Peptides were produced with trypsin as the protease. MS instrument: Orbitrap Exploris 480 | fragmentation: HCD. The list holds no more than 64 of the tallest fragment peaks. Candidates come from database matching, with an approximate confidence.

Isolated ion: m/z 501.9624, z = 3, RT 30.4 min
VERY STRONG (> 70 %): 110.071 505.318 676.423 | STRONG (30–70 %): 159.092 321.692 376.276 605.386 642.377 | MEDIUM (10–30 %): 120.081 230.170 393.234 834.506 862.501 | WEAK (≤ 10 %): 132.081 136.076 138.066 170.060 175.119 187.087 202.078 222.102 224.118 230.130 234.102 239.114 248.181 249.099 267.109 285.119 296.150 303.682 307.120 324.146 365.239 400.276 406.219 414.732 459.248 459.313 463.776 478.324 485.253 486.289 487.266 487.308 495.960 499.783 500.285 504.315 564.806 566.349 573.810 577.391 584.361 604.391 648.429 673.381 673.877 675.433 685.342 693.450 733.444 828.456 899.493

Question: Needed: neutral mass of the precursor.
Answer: A neutral mass of 1502.865 Da follows from (m/z − 1.00728) × 3.

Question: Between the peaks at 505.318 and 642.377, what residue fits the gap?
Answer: A gap of 137.059 fits histidine (H), residue mass 137.059.

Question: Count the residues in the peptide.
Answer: Residue count: 8.

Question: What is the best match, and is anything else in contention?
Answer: [+229.1629]-YLVAWHEK[+229.1629]
Probability correct: 99%

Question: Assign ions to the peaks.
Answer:
  376.276 y1
  505.318 y2
  642.377 y3
  321.692 y3 2+
  828.456 y4
  414.732 y4 2+
  899.493 y5
  499.783 y6 2+
  393.234 b1
  605.386 b3
  676.423 b4
  862.501 b5
  500.285 b6 2+
  564.806 b7 2+
  487.308 y2-H2O
  406.219 y4-NH3 2+
  365.239 a1
  478.324 a2
  577.391 a3
  648.429 a4
  834.506 a5
  495.960 p-H2O 3+
  239.114 int(HE-CO)
  249.099 int(HE-H2O)
  267.109 int(HE)
  296.150 int(WH-CO)
  324.146 int(WH)
  110.071 immonium H
  136.076 immonium Y
  159.092 immonium W
  230.170 intact tag

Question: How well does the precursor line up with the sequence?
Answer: Theoretical m/z = 501.9623, thus error = +0.2 ppm.

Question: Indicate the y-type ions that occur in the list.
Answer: y1, y2, y3, y4, y5 and y6.

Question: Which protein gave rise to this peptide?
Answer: Phosphatidylserine decarboxylase proenzyme (psd, A0A411DRF1, Chryseobacterium indologenes), residues 122 to 129 (not unique: other genes encoding it, 3).